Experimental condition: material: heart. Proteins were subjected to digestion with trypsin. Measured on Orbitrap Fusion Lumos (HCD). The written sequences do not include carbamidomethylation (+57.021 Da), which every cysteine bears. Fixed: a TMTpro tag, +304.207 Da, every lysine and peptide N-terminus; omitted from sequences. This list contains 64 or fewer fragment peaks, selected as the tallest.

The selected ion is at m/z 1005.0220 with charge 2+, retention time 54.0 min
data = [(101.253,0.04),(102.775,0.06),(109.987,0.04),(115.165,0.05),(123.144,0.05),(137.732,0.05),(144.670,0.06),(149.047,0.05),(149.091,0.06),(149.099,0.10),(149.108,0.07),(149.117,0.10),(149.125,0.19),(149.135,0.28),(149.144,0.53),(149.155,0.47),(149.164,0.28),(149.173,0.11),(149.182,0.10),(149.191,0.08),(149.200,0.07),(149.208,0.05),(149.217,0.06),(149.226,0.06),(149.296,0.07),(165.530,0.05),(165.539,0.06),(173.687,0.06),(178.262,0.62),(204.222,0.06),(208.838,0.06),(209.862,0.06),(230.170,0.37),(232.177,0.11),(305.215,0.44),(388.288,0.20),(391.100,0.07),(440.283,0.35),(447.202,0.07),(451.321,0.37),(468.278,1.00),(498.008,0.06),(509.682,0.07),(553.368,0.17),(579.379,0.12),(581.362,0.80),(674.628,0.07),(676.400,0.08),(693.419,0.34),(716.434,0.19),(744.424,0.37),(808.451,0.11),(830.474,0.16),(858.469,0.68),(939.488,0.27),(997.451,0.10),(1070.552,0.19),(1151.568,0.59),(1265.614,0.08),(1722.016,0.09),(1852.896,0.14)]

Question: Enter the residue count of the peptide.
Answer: 11 residues in total.

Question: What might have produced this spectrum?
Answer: YLYNPDMDNQK, confident, 99%

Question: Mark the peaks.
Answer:
m/z 305.215: tag ion
m/z 440.283: a1
m/z 451.321: y1
m/z 468.278: b1
m/z 553.368: a2
m/z 579.379: y2
m/z 581.362: b2
m/z 676.400: y3-NH3
m/z 693.419: y3
m/z 716.434: a3
m/z 744.424: b3
m/z 808.451: y4
m/z 830.474: a4
m/z 858.469: b4
m/z 939.488: y5
m/z 1070.552: b6
m/z 1151.568: y7
m/z 1265.614: y8

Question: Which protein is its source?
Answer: Ecto-ADP-ribosyltransferase 3 (Art3, Q8R2G4), residues 277 to 287.

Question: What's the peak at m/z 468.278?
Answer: The ion observed at m/z 468.278 is b1. It represents the first residue (Y), charge 1+.

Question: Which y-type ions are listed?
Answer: y1, y2, y3, y4, y5, y7 and y8.

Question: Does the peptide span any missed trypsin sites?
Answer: Missed cleavages: none.